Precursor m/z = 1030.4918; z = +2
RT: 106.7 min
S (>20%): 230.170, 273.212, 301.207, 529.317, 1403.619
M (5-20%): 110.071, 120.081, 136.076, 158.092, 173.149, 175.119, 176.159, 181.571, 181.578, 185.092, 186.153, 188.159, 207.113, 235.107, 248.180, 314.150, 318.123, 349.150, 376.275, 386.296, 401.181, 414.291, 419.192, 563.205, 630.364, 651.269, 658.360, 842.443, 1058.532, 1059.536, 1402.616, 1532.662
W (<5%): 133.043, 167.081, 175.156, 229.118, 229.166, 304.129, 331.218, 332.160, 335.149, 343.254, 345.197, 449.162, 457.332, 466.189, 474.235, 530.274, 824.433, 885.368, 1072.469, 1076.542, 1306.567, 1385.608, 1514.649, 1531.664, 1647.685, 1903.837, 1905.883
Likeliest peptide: [+229.1629]-AIDEPSFSVAYANMC[+57.0215]R (prob. 99%)
Modified residues: a TMT 6/10/11-plex tag on the N-terminus and carbamidomethylation on C15
Elemental formula: C86[13C]4H139N22[15N]O28S2
Monoisotopic mass: 2058.9706 Da
Explained intensity: 73%
Backbone bonds with an ion: 11 of 15
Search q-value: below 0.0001
Source protein: Eukaryotic translation initiation factor 4 gamma 3 (Eif4g3, Q80XI3)
Location: 794-809
Organism: Mus musculus
Neutral mass: 2058.969 Da
Assigned peaks:
  120.08 F immonium
  133.04 C(cam) immonium
  136.08 Y immonium
  158.09 y1-17
  167.08 PS-18 internal
  175.12 y1
  185.09 PS internal
  207.11 SF-28 internal
  229.12 ID internal
  230.17 cleaved tag
  235.11 SF internal
  273.21 a1
  301.21 b1
  314.15 PSF-18 internal
  318.12 y2-17
  332.16 PSF internal
  335.15 y2
  349.15 YAN internal
  386.30 a2
  414.29 b2
  419.19 PSFS internal
  449.16 y3-17
  466.19 y3
  529.32 b3
  563.21 y4-17
  630.36 a4
  651.27 y5
  658.36 b4
  824.43 b6-18
  842.44 b6
  885.37 y7
  1058.53 b8-18
  1059.54 b8-18+i
  1076.54 b8
  1402.62 y12
  1514.65 y13-17
  1531.66 y13

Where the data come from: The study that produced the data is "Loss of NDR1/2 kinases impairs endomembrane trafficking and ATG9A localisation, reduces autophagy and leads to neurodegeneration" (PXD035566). The biological source of the sample is Mus musculus. Sample conditions: strain: C57BL/6J background; material: hippocampus; time: postnatal day 20; extract: total proteome (phospho-enrichment flow-through), high-pH reversed-phase fraction; tmt mix: 5 control and 5 Ndr1/2 double knockout hippocampi; fraction: high-pH fraction 4. Protease used: trypsin. The mass spectrometer used was Orbitrap Eclipse, with HCD as the fragmentation method.